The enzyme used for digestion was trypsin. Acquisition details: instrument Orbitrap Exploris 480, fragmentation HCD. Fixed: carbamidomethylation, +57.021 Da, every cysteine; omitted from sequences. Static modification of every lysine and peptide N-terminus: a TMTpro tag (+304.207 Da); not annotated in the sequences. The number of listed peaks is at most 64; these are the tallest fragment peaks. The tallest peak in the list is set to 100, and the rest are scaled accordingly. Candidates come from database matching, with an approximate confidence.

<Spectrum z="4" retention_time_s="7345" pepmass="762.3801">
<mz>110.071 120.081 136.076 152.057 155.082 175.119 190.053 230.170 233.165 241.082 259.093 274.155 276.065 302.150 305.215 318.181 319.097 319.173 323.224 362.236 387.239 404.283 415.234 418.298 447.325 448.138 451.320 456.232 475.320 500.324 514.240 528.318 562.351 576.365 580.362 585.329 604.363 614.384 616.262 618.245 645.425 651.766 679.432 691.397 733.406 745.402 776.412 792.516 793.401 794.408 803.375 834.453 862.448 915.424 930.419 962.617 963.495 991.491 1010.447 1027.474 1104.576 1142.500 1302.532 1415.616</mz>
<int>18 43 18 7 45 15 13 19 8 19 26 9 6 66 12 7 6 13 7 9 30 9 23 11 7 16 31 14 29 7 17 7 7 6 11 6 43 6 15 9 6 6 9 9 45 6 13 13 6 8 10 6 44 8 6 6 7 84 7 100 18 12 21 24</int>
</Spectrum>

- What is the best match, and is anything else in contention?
  GIEEEEILPGFILCDPSNLCHSGR
Confidence: 99%
Not ruled out: nothing close

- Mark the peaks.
  1027.474 [y9], 991.491 [b6], 302.150 [internal PGF], 155.082 [internal PG], 733.406 [b4], 862.448 [b5], 604.363 [b3], 120.081 [immonium F], 475.320 [b2], 259.093 [internal EE], 1415.616 [y12], 415.234 [internal LPGF], 1302.532 [y11], 241.082 [internal EE-H2O], 110.071 [immonium H], 1104.576 [b7], 514.240 [y9^2], 616.262 [y5], 175.119 [y1], 456.232 [y4], 319.173 [y3], 1142.500 [y10], 305.215 [tag ion], 362.236 [b1], 915.424 [y16^2], 318.181 [internal GFI], 1010.447 [y9-NH3], 447.325 [a2], 963.495 [a6], 528.318 [internal PGFIL], 930.419 [y8], 651.766 [y11^2], 834.453 [a5], 276.065 [internal CD], 576.365 [a3]